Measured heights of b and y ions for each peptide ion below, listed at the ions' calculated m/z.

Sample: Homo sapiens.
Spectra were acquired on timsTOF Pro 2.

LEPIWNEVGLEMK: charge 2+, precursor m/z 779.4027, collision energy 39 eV
278.153		62 [y2]
407.196		68 [y3]
520.280		100 [y4]
577.301		81 [y5]
639.350		63 [b5]
676.370		79 [y6]
753.393		85 [b6]
805.412		56 [y7]
882.436		17 [b7]
919.455		58 [y8]
981.504		48 [b8]
1038.526		43 [b9]
1105.535		53 [y9]
1218.619		45 [y10]
1315.672		72 [y11]

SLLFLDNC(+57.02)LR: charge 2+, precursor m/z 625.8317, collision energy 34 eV
201.123		39 [b2]
288.203		23 [y2]
314.207		53 [b3]
448.234		31 [y3]
461.276		20 [b4]
562.277		27 [y4]
677.304		48 [y5]
689.387		40 [b6]
790.388		100 [y6]
937.456		72 [y7]
1050.540		61 [y8]

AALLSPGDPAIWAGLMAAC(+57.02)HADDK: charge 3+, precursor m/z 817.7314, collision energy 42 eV
256.166		36 [b3]
262.140		41 [y2]
369.250		31 [b4]
377.167		53 [y3]
408.669		7 [y7++]
448.204		12 [y4]
456.282		31 [b5]
509.708		36 [y9++]
553.334		41 [b6]
566.250		36 [y10++]
585.263		83 [y5]
630.279		41 [y12++]
723.319		38 [y13++]
745.293		30 [y6]
815.379		35 [y15++]
816.331		29 [y7]
863.906		65 [y16++]
887.368		27 [y8]
893.473		26 [b10]
949.930		39 [y18++]
998.456		100 [y19++]
1006.557		25 [b11]
1018.408		38 [y9]
1041.972		88 [y20++]
1131.492		20 [y10]
1188.514		44 [y11]
1259.551		17 [y12]
1445.630		17 [y13]
1558.714		24 [y14]

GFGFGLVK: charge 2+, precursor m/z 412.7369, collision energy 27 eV
246.181		11 [y2]
262.119		15 [b3]
359.265		21 [y3]
416.287		17 [y4]
563.355		12 [y5]
620.377		100 [y6]
767.445		11 [y7]

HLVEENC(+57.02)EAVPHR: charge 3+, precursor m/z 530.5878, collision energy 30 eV
251.150		12 [b2]
312.178		42 [y2]
350.219		28 [b3]
409.231		100 [y3]
479.261		36 [b4]
508.299		45 [y4]
579.336		78 [y5]
608.304		12 [b5]
708.379		39 [y6]
722.347		13 [b6]
868.409		27 [y7]
882.377		26 [b7]
1011.420		24 [b8]

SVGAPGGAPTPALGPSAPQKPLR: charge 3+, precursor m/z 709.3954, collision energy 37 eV
244.129		100 [b3]
315.166		47 [b4]
369.735		80 [y6++]
385.256		57 [y3]
497.296		58 [y9++]
513.351		53 [y4]
525.806		77 [y10++]
582.348		56 [y11++]
666.393		61 [y13++]
694.352		34 [b9]
738.462		18 [y6]
765.444		77 [y15++]
800.962		60 [y16++]
809.499		33 [y7]
857.984		41 [y18++]
896.531		15 [y8]
906.510		78 [y19++]
993.584		55 [y9]
1050.605		28 [y10]
1163.690		47 [y11]
1234.727		25 [y12]
1331.779		18 [y13]

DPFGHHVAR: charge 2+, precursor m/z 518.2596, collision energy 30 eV
345.224		37 [y3]
482.283		53 [y4]
554.236		100 [b5]
619.342		53 [y5]
676.364		77 [y6]
691.295		44 [b6]
823.432		86 [y7]
861.400		17 [b8]
920.485		33 [y8]

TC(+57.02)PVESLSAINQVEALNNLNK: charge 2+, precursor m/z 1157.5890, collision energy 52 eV
488.283		100 [y4]
602.326		50 [y5]
674.281		89 [b6]
786.447		89 [y7]
787.365		40 [b7]
874.398		36 [b8]
945.435		45 [b9]
1058.519		36 [b10]
1142.616		92 [y10]
1256.659		25 [y11]
1369.743		86 [y12]

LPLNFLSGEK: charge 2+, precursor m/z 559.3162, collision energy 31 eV
211.144		20 [b2]
276.155		14 [y2]
324.228		20 [b3]
333.177		17 [y3]
420.209		36 [y4]
438.271		10 [b4]
533.293		32 [y5]
585.340		15 [b5]
680.361		54 [y6]
698.424		11 [b6]
785.456		11 [b7]
794.404		100 [y7]
842.477		7 [b8]
907.488		77 [y8]
1004.541		45 [y9]

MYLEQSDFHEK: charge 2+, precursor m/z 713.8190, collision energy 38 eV
295.111		37 [b2]
408.195		18 [b3]
413.214		45 [y3]
537.238		43 [b4]
560.283		26 [y4]
675.310		100 [y5]
762.342		52 [y6]
867.355		35 [b7]
890.400		44 [y7]
1019.443		39 [y8]
1132.527		68 [y9]
1295.590		17 [y10]